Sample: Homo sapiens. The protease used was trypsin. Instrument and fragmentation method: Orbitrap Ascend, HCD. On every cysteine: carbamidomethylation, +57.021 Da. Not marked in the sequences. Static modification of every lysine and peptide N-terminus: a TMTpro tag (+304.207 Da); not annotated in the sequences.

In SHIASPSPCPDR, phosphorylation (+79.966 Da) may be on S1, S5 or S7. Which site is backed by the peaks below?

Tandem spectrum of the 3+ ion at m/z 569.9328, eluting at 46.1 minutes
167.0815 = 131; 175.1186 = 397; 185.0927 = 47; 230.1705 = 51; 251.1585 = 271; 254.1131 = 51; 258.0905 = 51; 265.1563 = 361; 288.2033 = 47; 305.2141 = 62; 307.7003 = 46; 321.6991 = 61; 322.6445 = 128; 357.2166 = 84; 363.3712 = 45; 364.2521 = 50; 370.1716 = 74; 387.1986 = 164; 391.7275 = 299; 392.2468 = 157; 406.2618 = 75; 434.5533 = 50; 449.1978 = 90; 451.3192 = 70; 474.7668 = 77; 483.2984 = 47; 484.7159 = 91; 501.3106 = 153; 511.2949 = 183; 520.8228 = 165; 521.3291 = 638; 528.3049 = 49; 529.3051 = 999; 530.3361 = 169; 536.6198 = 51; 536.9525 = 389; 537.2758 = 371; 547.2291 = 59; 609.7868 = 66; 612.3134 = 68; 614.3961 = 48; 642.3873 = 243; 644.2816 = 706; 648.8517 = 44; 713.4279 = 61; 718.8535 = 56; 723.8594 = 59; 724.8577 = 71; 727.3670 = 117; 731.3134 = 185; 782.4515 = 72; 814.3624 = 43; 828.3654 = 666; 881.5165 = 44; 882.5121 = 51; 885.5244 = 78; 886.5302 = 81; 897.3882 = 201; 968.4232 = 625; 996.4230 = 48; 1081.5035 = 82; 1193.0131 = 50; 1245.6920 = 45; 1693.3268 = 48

S5 is the site: SHIAS(+79.97)PSPCPDR. y6 at 731.3134 and y7 at 828.3654 can be explained by S5 but not by S7. A fit to b2(2+) at 265.1563, b2 at 529.3051 and b3 at 642.3873 is obtained with S5 and not with S1.

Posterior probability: 99%
Explained peaks: 167.08 (int PS-18), 175.12 (y1), 185.09 (int PS), 258.09 (int PC), 265.16 (b2(2+)), 305.21 (whole tag), 321.70 (b3(2+)), 322.64 (y5(2+)), 357.22 (b4(2+)), 364.25 (a1), 370.17 (y3-17), 387.20 (y3), 391.73 (b5-98(2+)), 392.25 (b1), 449.20 (y8-98(2+)), 484.72 (y9-98(2+)), 501.31 (a2), 511.29 (b2-18), 529.31 (b2), 537.28 (precursor-98(3+)), 547.23 (y4), 609.79 (y11-98(2+)), 612.31 (b9-98(2+)), 614.40 (a3), 642.39 (b3), 644.28 (y5), 713.43 (b4), 731.31 (y6), 782.45 (b5-98), 828.37 (y7), 897.39 (y8-98), 968.42 (y9-98), 1081.50 (y10-98)